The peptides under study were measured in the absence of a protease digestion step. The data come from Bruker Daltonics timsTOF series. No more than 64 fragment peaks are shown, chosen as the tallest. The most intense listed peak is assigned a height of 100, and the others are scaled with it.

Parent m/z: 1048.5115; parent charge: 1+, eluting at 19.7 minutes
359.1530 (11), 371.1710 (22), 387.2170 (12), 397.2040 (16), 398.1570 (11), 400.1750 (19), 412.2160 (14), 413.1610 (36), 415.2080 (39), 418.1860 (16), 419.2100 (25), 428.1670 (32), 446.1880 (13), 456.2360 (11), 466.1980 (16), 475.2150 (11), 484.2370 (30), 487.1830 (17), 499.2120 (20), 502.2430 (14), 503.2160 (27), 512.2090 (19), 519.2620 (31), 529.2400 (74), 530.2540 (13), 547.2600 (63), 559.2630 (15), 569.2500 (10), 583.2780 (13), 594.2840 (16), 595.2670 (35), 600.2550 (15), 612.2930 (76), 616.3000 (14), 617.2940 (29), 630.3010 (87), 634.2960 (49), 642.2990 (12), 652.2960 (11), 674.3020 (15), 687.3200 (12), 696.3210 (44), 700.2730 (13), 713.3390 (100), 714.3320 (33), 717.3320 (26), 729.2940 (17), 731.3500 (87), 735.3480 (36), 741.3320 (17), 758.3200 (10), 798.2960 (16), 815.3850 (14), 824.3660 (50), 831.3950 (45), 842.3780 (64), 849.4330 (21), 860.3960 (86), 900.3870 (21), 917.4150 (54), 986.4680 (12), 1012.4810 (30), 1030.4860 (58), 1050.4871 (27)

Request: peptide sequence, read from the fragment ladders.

Precursor record: m/z 1048.5115 | charge 1+ | neutral mass 1047.504 Da.

The y series is read from the C-terminus and starts from water plus a proton (19.018):
y 419.2100: +400.1922 = a gap, not read here
y 547.2600: +128.0500 = Q
y 634.2960: +87.0360 = S
y 735.3480: +101.0520 = T
Last y ion to MH+: 313.16 = a gap, not read here

Starting from a proton (1.007), the b series reads from the N-terminus:
b 415.2080: +414.2007 = a gap, not read here
b 502.2430: +87.0350 = S
b 630.3010: +128.0580 = Q
b 731.3500: +101.0490 = T
b 860.3960: +129.0460 = E
b 917.4150: +57.0190 = G
What remains between the final b ion and the whole peptide (MH+, less water)? 113.09 = L/I

These singly charged ions give only part of the sequence: <313.16>TSQTEGL. I and L are not distinguished.

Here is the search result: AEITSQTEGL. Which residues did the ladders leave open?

AEI accounts for the 313.16 gap (calc. 313.164).
The whole peptide comes to 1047.508 Da, against 1047.504 measured.

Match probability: 0.99
Ion assignments:
713.3390,b7-H2O
630.3010,b6
731.3500,b7
860.3960,b8
612.2930,b6-H2O
842.3780,b8-H2O
547.2600,y5
1030.4860,precursor-H2O
917.4150,b9
634.2960,y6
831.3950,y8-NH3
415.2080,b4
735.3480,y7
714.3320,b7-NH3
484.2370,b5-H2O
717.3320,y7-H2O
419.2100,y4
900.3870,b9-NH3
418.1860,int(TSQT)
616.3000,y6-H2O
502.2430,b5
530.2540,y5-NH3
446.1880,int(SQTE)
387.2170,a4
359.1530,int(QTE)